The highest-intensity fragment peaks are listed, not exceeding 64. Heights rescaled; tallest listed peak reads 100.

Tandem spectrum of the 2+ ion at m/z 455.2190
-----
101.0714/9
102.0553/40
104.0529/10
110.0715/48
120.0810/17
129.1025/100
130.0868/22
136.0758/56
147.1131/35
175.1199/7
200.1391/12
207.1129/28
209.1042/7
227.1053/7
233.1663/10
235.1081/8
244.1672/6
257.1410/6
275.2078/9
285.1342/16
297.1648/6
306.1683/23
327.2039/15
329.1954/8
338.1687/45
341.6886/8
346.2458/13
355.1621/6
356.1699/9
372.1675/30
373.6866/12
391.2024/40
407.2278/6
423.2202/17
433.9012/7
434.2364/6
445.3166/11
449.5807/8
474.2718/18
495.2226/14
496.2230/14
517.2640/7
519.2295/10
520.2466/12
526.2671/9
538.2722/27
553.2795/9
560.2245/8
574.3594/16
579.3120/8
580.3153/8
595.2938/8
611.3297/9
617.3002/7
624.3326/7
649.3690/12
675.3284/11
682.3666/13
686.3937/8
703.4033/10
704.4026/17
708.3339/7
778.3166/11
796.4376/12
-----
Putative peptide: YAHFPM(+15.99)K
Conf.: 0.99
PTMs: oxidation on M6; Molecular formula: C43H60N10O10S; Theoretical neutral mass: 908.4215 Da; Precursor error: +2.2 ppm; Matched intensity: 59%; Bonds covered: 5 of 6; Order taken from the database: P5-M6
Ions assigned: 104.05 immonium M, 110.07 immonium H, 120.08 immonium F, 129.10 y1-H2O, 130.09 y1-NH3, 136.08 immonium Y, 147.11 y1, 207.11 a2, 235.11 b2, 306.17 y5-CH4SO 2+, 327.20 y3-CH4SO, 338.17 y5 2+, 341.69 y6-CH4SO 2+, 356.17 internal AHF, 372.17 b3, 373.69 y6 2+, 391.20 y3, 423.22 parent-CH4SO 2+, 474.27 y4-CH4SO, 538.27 y4, 611.33 y5-CH4SO, 675.33 y5, 682.37 y6-CH4SO
Further peaks fit a co-eluting peptide: M(+15.99)GPEQVEEVAKK, 3+, precursor 454.23. Ions: 275.21 y2, 346.25 y3, 445.32 y4, 574.36 y5, 703.40 y6

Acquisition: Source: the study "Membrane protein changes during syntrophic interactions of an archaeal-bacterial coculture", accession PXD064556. The study's record names Nitratidesulfovibrio vulgaris str. Hildenborough and Methanococcus maripaludis S2. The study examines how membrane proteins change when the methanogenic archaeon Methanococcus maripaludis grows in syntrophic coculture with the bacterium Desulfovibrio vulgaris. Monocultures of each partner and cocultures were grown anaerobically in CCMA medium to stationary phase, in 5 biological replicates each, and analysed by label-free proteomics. Conditions of this sample: treatment: monoculture; material: whole cells; medium: CCMA medium, anaerobic, 37 °C; time: stationary phase. Protease used: trypsin. Instrument: Orbitrap Exploris 480 (fragmentation by HCD).